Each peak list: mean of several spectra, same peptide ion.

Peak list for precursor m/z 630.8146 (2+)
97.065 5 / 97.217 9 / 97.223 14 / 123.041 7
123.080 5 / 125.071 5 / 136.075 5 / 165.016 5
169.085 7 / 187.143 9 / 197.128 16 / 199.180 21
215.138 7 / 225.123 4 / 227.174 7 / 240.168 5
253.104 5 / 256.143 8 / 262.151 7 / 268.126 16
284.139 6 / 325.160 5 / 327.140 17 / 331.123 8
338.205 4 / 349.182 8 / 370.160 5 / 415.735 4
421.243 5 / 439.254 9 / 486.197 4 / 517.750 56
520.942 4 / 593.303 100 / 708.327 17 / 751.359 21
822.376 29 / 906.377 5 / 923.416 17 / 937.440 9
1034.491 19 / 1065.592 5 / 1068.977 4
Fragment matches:
| m/z | ion |
|---|---|
| 262.15 | y2 |
| 349.18 | y3 |
| 593.30 | y5 |
| 708.33 | y6 |
| 822.38 | y7 |
| 923.42 | y8 |
| 225.12 | b2 |
| 338.21 | b3 |
| 439.25 | b4 |
| 421.24 | b4-H2O |
| 197.13 | a2 |
| 187.14 | LT-CO internal |
| 199.18 | LL-CO internal |
| 215.14 | LT internal |
| 227.17 | LL internal |
| 331.12 | TND internal |
Proposed peptides: {"E[Glu->pyro-Glu]LLTNDPFSSR": "99%"}
Modifications: cyclisation to pyroglutamate on E1; Formula: C55H85N15O19; Calculated monoisotopic mass: 1259.6146 Da; Bond coverage: 7 of 10; Order taken from the database: E1-L2, P7-F8, S10-R11

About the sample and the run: Sampled organism(s): Escherichia coli. MS2 fragmentation method: HCD.